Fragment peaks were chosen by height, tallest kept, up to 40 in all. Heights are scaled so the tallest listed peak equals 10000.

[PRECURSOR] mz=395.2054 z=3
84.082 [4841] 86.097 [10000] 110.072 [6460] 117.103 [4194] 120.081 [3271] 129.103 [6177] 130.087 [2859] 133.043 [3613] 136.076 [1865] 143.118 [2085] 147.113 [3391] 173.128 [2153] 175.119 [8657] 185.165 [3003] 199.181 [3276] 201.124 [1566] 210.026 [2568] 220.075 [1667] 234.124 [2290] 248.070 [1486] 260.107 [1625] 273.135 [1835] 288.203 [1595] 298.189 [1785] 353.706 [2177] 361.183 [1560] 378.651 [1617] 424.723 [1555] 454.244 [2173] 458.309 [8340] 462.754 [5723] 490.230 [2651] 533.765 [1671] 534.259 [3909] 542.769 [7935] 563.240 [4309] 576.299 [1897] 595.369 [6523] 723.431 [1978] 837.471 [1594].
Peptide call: VC(cam)SNQHGLIR
Confidence: 99%
Mods: carbamidomethylation on C2
Intensity explained: 57%
Backbone bonds with an ion: 8 of 9
Order not shown by the fragments: G7-L8
Assignments: 86.097 [Imm-L/I], 110.072 [Imm-H], 133.043 [Imm-C(cam)], 175.119 [y(1)+], 220.075 [internal C(cam)S-CO], 248.070 [internal C(cam)S], 260.107 [b(2)+], 288.203 [y(2)+], 298.189 [y(5)++], 353.706 [y(6)-NH3++], 454.244 [y(8)-NH3++], 458.309 [y(4)+], 462.754 [y(8)++], 533.765 [y(9)-H2O++], 534.259 [y(9)-NH3++], 542.769 [y(9)++], 595.369 [y(5)+], 723.431 [y(6)+], 837.471 [y(7)+]

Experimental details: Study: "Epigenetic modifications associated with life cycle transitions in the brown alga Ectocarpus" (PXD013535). Sample origin: Ectocarpus siliculosus. Recorded for this sample: strain: Ec32; material: histones from isolated nuclei; extract: acid-extracted histones, SDS-PAGE gel band, protease digest. For digestion, trypsin was used. Data were collected with HCD fragmentation on Q Exactive HF-X.